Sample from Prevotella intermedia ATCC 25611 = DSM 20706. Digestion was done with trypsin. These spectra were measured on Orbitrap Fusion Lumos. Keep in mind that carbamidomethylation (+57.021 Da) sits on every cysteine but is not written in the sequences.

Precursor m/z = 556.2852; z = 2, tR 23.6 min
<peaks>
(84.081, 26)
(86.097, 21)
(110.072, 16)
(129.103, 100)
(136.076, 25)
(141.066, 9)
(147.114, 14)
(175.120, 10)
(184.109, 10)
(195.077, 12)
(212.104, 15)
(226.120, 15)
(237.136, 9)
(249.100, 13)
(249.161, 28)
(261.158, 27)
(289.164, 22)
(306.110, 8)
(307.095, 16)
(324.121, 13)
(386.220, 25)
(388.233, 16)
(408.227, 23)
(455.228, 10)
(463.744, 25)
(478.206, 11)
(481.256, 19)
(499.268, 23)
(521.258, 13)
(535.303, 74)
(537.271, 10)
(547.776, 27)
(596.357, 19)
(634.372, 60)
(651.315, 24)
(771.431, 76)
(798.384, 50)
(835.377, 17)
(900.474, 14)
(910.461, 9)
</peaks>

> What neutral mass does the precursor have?
By the relation M = (m/z − 1.00728) × 2, M is 1110.556 Da.

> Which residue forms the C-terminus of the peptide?
Arginine, symbol R.

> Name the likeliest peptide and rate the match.
1. NPEHVFVGGR 99%

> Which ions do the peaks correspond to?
{"110.072": "imm(H)", "175.120": "y1", "184.109": "a2", "195.077": "b2-NH3", "212.104": "b2", "237.136": "HV internal", "289.164": "y3", "324.121": "b3-NH3", "386.220": "y7++", "388.233": "y4", "478.206": "b4", "499.268": "y9++", "535.303": "y5", "547.776": "precursor-NH3++", "634.372": "y6", "771.431": "y7", "900.474": "y8"}
Another precursor seems to contribute: ADKFNEFGGK [z=2] - y1 147.114, y3 261.158, y4 408.227, y5 537.271, y6 651.315, y7 798.384